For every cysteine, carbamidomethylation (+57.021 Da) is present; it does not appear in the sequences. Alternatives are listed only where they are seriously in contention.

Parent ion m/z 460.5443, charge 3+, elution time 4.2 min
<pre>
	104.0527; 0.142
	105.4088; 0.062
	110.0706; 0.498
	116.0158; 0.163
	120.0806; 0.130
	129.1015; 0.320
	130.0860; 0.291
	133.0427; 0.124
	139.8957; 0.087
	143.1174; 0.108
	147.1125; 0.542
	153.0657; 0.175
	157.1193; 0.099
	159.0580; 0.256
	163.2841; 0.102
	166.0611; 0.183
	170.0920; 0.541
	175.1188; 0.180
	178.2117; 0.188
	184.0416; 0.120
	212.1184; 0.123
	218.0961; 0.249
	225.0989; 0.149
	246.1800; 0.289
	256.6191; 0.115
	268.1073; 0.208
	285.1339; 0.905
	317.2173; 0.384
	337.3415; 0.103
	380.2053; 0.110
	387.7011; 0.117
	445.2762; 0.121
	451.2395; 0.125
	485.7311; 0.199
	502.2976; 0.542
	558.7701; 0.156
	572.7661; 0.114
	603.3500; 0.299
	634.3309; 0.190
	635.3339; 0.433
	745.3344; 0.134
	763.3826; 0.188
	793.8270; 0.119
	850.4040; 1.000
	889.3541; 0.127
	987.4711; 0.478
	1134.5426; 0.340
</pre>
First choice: NMFHSCTGQAVK (prob. 99%)
Modified residues: only the fixed ones
Molecular formula: C57H90N18O18S2
Calculated monoisotopic mass: 1378.6122 Da
Intensity explained: 63%
Measured neutral mass: 1378.611 Da
Order not fixed by the main ion series: N1-M2
Ion assignments: y1 +K 147.1125, y2 +V 246.1800, y3 +A 317.2173, y4 +Q 445.2762, y5 +G 502.2976, y6 +T 603.3500, y7 +C 763.3826, y8 +S 850.4040, y9 +H 987.4711, y10 +F 1134.5426, y1-H2O 129.1015, y1-NH3 130.0860, y9-NH3^2 485.7311, y10-H2O^2 558.7701, a2 218.0961, internal HS 225.0989, internal FH 285.1339, imm. M 104.0527, imm. H 110.0706, imm. F 120.0806, imm. C(cam) 133.0427

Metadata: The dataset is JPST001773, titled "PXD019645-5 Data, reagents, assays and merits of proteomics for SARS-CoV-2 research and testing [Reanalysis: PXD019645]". Enzymatic digestion was performed using trypsin. Instrument = Orbitrap Fusion Lumos.